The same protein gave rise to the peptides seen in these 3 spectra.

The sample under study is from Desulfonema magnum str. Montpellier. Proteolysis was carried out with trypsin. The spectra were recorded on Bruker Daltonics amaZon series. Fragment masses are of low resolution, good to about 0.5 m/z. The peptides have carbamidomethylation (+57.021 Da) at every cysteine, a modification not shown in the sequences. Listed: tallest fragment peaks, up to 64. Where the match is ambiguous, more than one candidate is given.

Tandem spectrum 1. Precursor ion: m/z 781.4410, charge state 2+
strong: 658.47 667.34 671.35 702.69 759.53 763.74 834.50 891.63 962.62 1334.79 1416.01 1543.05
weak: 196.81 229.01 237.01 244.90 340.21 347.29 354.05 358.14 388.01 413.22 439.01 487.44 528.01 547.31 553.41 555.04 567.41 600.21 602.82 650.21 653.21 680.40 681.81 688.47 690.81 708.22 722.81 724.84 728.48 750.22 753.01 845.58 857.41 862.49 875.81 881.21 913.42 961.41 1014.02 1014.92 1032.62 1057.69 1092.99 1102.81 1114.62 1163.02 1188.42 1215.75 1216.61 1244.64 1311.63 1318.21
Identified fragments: 347.29 [y3 +TVK] | 671.35 [y6 +PNI] | 834.50 [y7 +Y] | 962.62 [y8 +K] | 602.82 [y10++ +LE] | 667.34 [y11++ +E] | 724.84 [y12++ +D] | 358.14 [b3 +IDE] | 600.21 [b5 +LE] | 728.48 [b6 +K] | 891.63 [b7 +Y] | 1102.81 [b9 +PN] | 1215.75 [b10 +I] | 1416.01 [b12 +TV] | 340.21 [b3-H2O]
Peptide call: IDELEKYPNITVK
Confidence in the match: 98%

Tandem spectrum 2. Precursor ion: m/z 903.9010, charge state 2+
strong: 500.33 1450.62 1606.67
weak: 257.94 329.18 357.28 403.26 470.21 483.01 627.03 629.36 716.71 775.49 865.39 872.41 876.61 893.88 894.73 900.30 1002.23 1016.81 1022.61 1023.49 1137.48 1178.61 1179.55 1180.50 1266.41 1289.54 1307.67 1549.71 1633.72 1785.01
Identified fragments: 403.26 [y3 +PMR] | 500.33 [y4 +P] | 629.36 [y5 +E] | 1137.48 [y9] | 1450.62 [y12 +PSE] | 775.49 [y13++ +V] | 1606.67 [y14 +G] | 357.28 [b4] | 1178.61 [b11] | 1307.67 [b12 +E] | 1289.54 [b12-H2O] | 329.18 [a4] | 894.73 [p-H2O++] | 1179.55 [b11 iso1]
Peptide call: SIGVPSEDDYDEPPMR
Confidence in the match: 99%

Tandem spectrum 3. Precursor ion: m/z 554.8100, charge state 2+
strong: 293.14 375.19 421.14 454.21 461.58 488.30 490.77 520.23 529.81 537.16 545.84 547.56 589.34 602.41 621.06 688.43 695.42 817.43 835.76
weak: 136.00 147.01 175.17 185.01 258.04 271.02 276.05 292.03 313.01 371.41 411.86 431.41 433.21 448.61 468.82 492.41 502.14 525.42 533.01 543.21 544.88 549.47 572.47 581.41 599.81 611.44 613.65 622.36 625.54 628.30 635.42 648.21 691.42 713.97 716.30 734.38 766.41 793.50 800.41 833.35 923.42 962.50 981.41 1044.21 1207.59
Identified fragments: 147.01 [y1 +K] | 276.05 [y2 +E] | 375.19 [y3 +V] | 488.30 [y4 +I] | 589.34 [y5 +T] | 688.43 [y6 +V] | 817.43 [y7 +E] | 490.77 [y8++ +Y] | 292.03 [b3 +AGY] | 421.14 [b4 +E] | 520.23 [b5 +V] | 734.38 [b7 +TI] | 833.35 [b8 +V] | 962.50 [b9 +E] | 800.41 [y7-NH3] | 502.14 [b5-H2O] | 716.30 [b7-H2O] | 545.84 [p-H2O++] | 136.00 [Y immonium]
Peptide call: AGYEVTIVEK
Confidence in the match: 99%

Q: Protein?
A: Quinone interacting membrane bound oxidoreductase, subunit B (qmoB, A0A975BTP3).

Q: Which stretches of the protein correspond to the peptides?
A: AGYEVTIVEK (169-178), IDELEKYPNITVK (211-223), SIGVPSEDDYDEPPMR (630-645).

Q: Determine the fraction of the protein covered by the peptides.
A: 5% coverage, from 39 of 778 residues.